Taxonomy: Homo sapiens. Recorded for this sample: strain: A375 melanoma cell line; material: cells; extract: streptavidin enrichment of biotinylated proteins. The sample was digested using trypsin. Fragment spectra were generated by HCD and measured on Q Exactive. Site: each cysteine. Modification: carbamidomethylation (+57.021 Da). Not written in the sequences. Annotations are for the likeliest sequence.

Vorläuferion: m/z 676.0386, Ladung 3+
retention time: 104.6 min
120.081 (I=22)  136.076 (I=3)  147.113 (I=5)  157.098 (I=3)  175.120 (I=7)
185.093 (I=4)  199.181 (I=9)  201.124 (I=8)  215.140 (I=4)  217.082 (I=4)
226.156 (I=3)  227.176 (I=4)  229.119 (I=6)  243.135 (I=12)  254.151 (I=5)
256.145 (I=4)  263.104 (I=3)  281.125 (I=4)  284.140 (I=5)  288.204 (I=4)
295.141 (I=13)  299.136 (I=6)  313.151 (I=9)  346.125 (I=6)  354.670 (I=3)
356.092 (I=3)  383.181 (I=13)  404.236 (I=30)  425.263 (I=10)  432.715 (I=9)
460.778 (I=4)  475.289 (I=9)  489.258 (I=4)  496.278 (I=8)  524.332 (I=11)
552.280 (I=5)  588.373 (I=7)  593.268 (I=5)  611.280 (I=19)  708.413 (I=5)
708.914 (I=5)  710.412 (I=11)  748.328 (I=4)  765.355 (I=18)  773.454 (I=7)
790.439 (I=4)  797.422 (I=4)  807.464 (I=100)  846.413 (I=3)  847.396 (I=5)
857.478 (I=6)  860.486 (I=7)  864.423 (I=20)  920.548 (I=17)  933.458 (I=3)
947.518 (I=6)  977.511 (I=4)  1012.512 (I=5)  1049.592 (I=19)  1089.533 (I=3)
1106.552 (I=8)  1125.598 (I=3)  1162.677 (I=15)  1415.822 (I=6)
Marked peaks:
y1: 175.120
y2: 288.204
y3: 425.263
y4: 524.332
y5: 710.412
y6: 807.464
y6^2: 404.236
y7: 920.548
y7^2: 460.778
y8: 1049.592
y9: 1162.677
y12: 1415.822
y12^2: 708.413
y15^2: 857.478
b2: 185.093
b3: 313.151
b6: 611.280
b8: 765.355
b9: 864.423
b10: 977.511
b11: 1106.552
y6-NH3: 790.439
b3-H2O: 295.141
b6-H2O: 593.268
b8-NH3: 748.328
b9-H2O: 846.413
b9-NH3: 847.396
b11-NH3: 1089.533
a2: 157.098
int(LE-CO): 215.140
int(LE): 243.135
int(PGV): 254.151
int(PW-CO): 256.145
int(PSN-H2O): 281.125
int(PW): 284.140
int(PSN): 299.136
int(PGVLE): 496.278
int(PSNPGV): 552.280
y12^2 M+1: 708.914
Peptide candidates:
1) PSQPSNPGVLELPWVHLR (confidence 0.99)
PTMs: none
Elemental formula: C93H144N26O25
Calculated mass: 2025.0796 Da
Precursor error: +7.1 ppm
Intensity explained: 73%
Cleavages seen: 13 of 17
Protein: Sialic acid-binding Ig-like lectin 9 (SIGLEC9, Q9Y336)
Organism: Homo sapiens
Observed mass: 2025.094 Da
Specificity: one end was not made by the enzyme
Order not shown by the fragments: P1-S2, P4-N6, P7-G8